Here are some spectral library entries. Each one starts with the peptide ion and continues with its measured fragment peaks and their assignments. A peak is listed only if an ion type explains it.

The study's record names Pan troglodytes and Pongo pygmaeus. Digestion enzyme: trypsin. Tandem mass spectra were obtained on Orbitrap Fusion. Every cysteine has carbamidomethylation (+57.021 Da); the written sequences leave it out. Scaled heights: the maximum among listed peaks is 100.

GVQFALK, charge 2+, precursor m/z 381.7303
m=606.362 i=5 y5, m=589.334 i=33 y5-NH3, m=503.259 i=6 b5, m=478.304 i=22 y4, m=347.170 i=5 internal QFA
m=331.234 i=14 y3, m=285.156 i=7 b3, m=260.197 i=8 y2, m=157.097 i=25 b2, m=147.112 i=8 y1
m=129.103 i=100 a2, m=101.071 i=5 Q immonium
Assignment confidence: secure